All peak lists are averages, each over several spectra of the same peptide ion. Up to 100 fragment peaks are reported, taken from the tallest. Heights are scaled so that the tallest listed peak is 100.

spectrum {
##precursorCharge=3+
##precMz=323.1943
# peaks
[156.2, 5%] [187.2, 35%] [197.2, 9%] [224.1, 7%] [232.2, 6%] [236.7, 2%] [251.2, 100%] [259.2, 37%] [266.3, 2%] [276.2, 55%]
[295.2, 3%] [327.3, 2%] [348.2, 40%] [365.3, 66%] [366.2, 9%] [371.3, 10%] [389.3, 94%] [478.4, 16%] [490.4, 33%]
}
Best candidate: HLNITLTR, probability 99%
PTMs: none
Matched intensity: 73%
Backbone bonds with an ion: 5 of 7
Order taken from the database: H1-L2, T7-R8
Peak annotations: b2 = 251.2 | y3 = 389.3 | b3 = 365.3 | y2 = 276.2 | y4 = 490.4 | b4 = 478.4 | y3-18 = 371.3 | b3 isotope = 366.2 | y4-18^2 = 236.7

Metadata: Material from Zea mays was analysed. Fragmentation mode: HCD. The fragment scans are low resolution (about ±0.5 m/z).